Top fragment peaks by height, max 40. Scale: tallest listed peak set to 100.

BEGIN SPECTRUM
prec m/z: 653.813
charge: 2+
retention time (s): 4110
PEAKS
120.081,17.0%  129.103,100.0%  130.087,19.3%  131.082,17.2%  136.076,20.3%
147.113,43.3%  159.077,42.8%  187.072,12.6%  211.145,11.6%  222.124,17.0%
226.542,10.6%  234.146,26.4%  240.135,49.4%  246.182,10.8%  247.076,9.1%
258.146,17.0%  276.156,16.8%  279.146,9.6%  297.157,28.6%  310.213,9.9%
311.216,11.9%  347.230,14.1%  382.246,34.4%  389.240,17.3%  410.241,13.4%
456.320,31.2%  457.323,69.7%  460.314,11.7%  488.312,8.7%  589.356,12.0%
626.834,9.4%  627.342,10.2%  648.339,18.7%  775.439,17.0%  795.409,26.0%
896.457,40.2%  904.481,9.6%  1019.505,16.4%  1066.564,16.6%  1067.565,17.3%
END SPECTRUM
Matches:
1. TGEDEWELLSK (high, 99%)
Modifications: none
Calculated mass: 1305.6089 Da
Backbone bonds with an ion: 9 of 10
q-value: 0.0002
Organism: Fervidobacterium pennivorans
Observed mass: 1305.611 Da
Residues the ladder does not order: T1-G2
Peak identities:
147.113 → y_1
234.146 → y_2
347.230 → y_3
460.314 → y_4
589.356 → y_5
775.439 → y_6
904.481 → y_7
1019.505 → y_8
159.077 → b_2
129.103 → y_1-H2O
130.087 → y_1-NH3
131.082 → a_2

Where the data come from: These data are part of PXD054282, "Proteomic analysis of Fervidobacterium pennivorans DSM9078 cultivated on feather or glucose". The sample originates from Fervidobacterium pennivorans DSM 9078. The sample: strain: DSM 9078; genome: CP003260. Enzyme used for proteolysis: trypsin. The mass spectrometer used for acquisition was Orbitrap Exploris 480.